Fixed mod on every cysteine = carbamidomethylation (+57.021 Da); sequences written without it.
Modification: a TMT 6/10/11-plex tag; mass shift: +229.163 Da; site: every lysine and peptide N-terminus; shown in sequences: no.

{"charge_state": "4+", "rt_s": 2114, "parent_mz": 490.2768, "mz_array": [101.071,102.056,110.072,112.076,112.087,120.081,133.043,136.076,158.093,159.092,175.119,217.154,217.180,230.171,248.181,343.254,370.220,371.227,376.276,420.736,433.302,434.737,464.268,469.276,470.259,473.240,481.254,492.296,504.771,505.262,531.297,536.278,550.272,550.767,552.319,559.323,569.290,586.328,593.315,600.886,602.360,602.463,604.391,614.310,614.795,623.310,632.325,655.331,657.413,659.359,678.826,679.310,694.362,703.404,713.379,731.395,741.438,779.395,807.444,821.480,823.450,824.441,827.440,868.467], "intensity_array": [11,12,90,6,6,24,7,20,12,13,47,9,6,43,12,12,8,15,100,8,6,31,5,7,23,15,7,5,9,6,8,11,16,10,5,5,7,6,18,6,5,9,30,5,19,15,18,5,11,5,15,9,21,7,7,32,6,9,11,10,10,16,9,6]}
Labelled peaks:
- y1, 376.28
- b4, 602.36
- b5++, 370.22
- b6, 868.47
- b6++, 434.74
- b7++, 470.26
- b8++, 550.27
- b9++, 614.80
- b10++, 678.83
- immonium Q, 101.07
- immonium E, 102.06
- immonium H, 110.07
- immonium C(cam), 133.04
- tag ion, 230.17
Peptide call: TGTLHEACEQLLK, 0.99
Modifications: only the fixed ones
Chemical formula: C79[13C]8H146N20[15N]2O26S
Monoisotopic mass: 1957.0708 Da
Precursor mass error: +3.7 ppm
Explained intensity: 40%
Bonds covered: 8 of 12
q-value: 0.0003
Order not fixed by the main ion series: T1-L4

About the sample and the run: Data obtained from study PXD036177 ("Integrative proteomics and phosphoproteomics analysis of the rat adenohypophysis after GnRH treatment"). Species of origin: Rattus norvegicus. Conditions of this sample: material: adenohypophysis; multiplexed conditions: negative control and GnRH (gonadorelin) treated. Digestion enzyme: trypsin. Run on Q Exactive HF, fragmented with HCD.